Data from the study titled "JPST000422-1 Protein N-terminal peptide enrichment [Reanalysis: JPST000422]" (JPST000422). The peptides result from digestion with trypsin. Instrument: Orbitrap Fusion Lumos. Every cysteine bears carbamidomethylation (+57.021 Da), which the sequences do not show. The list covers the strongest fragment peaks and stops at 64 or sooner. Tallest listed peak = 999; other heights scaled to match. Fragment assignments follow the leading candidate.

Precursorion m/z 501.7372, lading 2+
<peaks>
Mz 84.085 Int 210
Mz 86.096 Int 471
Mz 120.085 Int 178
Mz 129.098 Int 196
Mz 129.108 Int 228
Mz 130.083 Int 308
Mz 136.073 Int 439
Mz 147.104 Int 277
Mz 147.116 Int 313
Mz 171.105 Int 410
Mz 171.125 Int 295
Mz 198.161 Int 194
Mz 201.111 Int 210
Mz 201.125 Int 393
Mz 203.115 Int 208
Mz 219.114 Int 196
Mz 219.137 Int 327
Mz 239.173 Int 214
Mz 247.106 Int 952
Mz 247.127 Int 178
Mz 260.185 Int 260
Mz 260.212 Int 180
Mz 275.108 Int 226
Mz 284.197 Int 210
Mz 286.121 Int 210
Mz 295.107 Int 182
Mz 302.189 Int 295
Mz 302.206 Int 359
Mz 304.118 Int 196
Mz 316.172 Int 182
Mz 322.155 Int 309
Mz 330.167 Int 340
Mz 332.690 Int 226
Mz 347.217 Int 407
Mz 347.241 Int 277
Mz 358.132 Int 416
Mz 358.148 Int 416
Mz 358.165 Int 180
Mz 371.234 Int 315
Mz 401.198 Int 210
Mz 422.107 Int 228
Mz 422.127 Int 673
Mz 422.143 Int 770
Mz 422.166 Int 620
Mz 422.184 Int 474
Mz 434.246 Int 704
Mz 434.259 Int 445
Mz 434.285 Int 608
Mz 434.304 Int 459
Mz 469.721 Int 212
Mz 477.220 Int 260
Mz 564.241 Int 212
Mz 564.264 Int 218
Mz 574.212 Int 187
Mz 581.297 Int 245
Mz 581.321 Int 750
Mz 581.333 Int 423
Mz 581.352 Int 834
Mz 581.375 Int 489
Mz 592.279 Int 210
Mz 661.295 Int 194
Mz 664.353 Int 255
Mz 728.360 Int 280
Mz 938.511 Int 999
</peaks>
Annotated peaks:
147.116  y1
347.241  y3
434.259  y4
581.333  y5
728.360  y6
275.108  b2
422.143  b3
130.083  y1-NH3
358.148  b3-CH4SO
247.106  a2
86.096  imm(L/I)
120.085  imm(F)
Leading candidate: [Gln->pyro-Glu]-QYM[Oxidation]FSSLK - secure, 99%
Molecular formula: C46H67N9O14S
Monoisotopic mass: 1001.4528 Da
Precursor mass error: +7.0 ppm
Explained intensity: 23%
Cleavages seen: 5 of 7
Neutral mass: 1001.460 Da
Order not fixed by the main ion series: Q1-Y2, S6-L7